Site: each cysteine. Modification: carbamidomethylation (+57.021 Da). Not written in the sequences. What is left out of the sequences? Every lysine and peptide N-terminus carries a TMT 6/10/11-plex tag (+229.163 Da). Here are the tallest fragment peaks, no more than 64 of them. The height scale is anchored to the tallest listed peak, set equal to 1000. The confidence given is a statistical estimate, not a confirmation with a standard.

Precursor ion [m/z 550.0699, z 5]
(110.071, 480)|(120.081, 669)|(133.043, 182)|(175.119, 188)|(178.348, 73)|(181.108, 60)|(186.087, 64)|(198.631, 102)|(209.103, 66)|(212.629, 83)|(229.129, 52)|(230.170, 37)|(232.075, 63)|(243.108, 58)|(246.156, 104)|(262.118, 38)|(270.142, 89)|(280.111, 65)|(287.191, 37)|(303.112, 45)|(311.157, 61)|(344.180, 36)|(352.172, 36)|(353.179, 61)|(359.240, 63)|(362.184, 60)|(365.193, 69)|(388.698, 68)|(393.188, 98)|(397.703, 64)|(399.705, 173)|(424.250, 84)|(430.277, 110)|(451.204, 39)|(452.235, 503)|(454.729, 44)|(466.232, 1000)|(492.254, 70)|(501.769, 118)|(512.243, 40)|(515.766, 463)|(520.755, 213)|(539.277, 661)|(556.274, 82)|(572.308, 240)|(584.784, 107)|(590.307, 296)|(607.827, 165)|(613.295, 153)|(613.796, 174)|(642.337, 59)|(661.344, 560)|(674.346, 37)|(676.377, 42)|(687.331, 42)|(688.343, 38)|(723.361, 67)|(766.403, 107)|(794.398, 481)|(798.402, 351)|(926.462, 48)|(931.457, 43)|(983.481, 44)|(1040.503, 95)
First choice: GHDPSAHVLACFGGAGGQHACAIAR
Probability: 99%
Modifications: only the fixed ones | Monoisotopic mass: 2745.3179 Da | Mass error: -1.7 ppm | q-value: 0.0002
Annotated peaks:
175.12: y1
246.16: y2
359.24: y3
430.28: y4
590.31: y5
661.34: y6
798.40: y7
399.71: y7++
926.46: y8
983.48: y9
1040.50: y10
520.76: y10++
556.27: y11++
584.78: y12++
613.30: y13++
287.19: b1
424.25: b2
212.63: b2++
539.28: b3
270.14: b3++
723.36: b5
362.18: b5++
794.40: b6
397.70: b6++
931.46: b7
466.23: b7++
311.16: b7+++
515.77: b8++
344.18: b8+++
572.31: b9++
607.83: b10++
229.13: y2-NH3
512.24: y10-NH3++
353.18: b5-H2O++
388.70: b6-H2O++
766.40: a6
687.33: p++++
181.11: AH-CO internal
186.09: GQ internal
209.10: AH internal
232.08: AC internal
243.11: GGQ internal
262.12: FGG internal
303.11: ACA internal
393.19: PSAH internal
492.25: PSAHV internal
110.07: immonium H
120.08: immonium F
133.04: immonium C(cam)
230.17: intact tag
613.80: y13++ M+1

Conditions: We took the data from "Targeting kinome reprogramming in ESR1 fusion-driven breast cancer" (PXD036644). Species listed for the study: Homo sapiens and Mus musculus. The sample: material: patient-derived xenograft tumor; clinical group: ER-positive breast cancer; fraction: 05. The peptides result from digestion with trypsin. The spectra come from LTQ Orbitrap, and fragmentation was by HCD.